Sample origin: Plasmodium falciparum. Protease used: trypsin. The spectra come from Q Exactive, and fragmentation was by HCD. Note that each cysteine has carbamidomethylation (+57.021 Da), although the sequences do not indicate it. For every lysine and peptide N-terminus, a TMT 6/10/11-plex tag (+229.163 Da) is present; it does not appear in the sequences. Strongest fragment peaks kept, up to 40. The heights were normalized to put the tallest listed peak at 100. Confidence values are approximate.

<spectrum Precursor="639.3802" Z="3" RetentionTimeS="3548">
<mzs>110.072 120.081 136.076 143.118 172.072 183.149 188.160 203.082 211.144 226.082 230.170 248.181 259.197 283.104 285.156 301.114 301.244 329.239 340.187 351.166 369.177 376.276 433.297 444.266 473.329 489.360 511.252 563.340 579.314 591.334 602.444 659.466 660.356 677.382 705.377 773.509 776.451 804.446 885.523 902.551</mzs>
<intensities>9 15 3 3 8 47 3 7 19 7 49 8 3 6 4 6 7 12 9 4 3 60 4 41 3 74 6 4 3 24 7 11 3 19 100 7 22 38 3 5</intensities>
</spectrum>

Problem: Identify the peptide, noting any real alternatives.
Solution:
1. VDFNVPIENGIIK, secure, 99%

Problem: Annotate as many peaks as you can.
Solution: y1 (376.276), y2 (489.360), y3 (602.444), y4 (659.466), y5 (773.509), y6 (902.551), b1 (329.239), b2 (444.266), b3 (591.334), b4 (705.377), b5 (804.446), y6-NH3 (885.523), a1 (301.244), a3 (563.340), a4 (677.382), a5 (776.451), int NG (172.072), int PI-CO (183.149), int PI (211.144), int ENG-H2O (283.104), int NGI (285.156), int ENG (301.114), int PIE (340.187), int PIENG (511.252), immonium F (120.081), whole tag (230.170)